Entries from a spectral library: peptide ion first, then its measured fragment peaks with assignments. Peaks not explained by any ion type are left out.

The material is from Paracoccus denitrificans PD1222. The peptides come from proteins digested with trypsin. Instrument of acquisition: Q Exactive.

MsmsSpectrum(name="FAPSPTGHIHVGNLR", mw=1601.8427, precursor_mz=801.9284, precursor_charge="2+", peakList={120.081: (161, "immonium F"), 157.098: (80, "internal VG"), 175.119: (308, "y1+"), 185.092: (180, "internal PS"), 191.118: (167, "a2+"), 219.113: (158, "b2+"), 256.129: (46, "internal APS"), 459.269: (176, "y4+"), 501.790: (51, "y9++"), 558.338: (170, "y5+"), 591.821: (52, "y11-H2O++"), 600.835: (609, "y11++"), 644.345: (188, "y12++"), 683.869: (85, "y13-H2O++"), 692.875: (999, "y13++"), 695.397: (374, "y6+"), 728.399: (168, "y14++"), 808.479: (231, "y7+"), 945.537: (167, "y8+"), 1200.664: (410, "y11+"), 1287.688: (83, "y12+"), 1384.753: (89, "y13+")})
Confidence: 0.99

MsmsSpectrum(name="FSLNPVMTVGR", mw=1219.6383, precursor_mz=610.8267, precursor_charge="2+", peakList={86.097: (835, "immonium L/I"), 87.056: (51, "immonium N"), 104.054: (92, "immonium M"), 120.081: (472, "immonium F"), 169.134: (79, "internal PV-CO"), 173.129: (79, "internal SL-CO"), 175.119: (113, "y1+"), 183.113: (80, "internal SL-H2O"), 197.129: (109, "internal PV"), 200.140: (86, "internal LN-CO"), 201.124: (89, "internal SL"), 207.113: (182, "a2+"), 217.097: (148, "b2-H2O+"), 228.135: (154, "internal LN"), 232.140: (68, "y2+"), 235.108: (271, "b2+"), 315.166: (57, "internal SLN"), 330.181: (205, "b3-H2O+"), 380.213: (176, "y7++"), 432.260: (115, "y4+"), 462.235: (30, "b4+"), 563.299: (193, "y5+"), 662.364: (85, "y6+"), 759.419: (999, "y7+"), 873.463: (272, "y8+"), 986.544: (89, "y9+"), 1073.568: (61, "y10+")})
Confidence: 0.99

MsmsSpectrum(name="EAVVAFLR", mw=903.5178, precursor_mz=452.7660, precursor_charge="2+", peakList={72.082: (999, "immonium V"), 84.045: (76, "immonium E-H2O"), 86.097: (697, "immonium L/I"), 102.055: (31, "a1+"), 120.081: (320, "immonium F"), 171.113: (29, "internal AV"), 173.092: (99, "a2+"), 175.119: (207, "y1+"), 183.077: (46, "b2-H2O+"), 201.087: (187, "b2+"), 282.146: (37, "b3-H2O+"), 435.269: (110, "y3+"), 506.310: (348, "y4+"), 605.381: (239, "y5+"), 704.442: (49, "y6+")})
Confidence: 0.99

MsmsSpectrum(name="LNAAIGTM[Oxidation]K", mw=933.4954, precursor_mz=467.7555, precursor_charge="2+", peakList={74.061: (73, "immonium T"), 84.082: (191, "immonium K-NH3"), 86.097: (999, "immonium L/I"), 129.103: (338, "y1-H2O+"), 147.113: (75, "y1+"), 228.134: (175, "b2+"), 299.172: (72, "b3+"), 388.219: (60, "y4-CH4SO+"), 452.220: (104, "y4+"), 501.304: (56, "y5-CH4SO+"), 565.303: (81, "y5+"), 643.379: (64, "y7-CH4SO+"), 707.376: (58, "y7+")})
Confidence: 0.99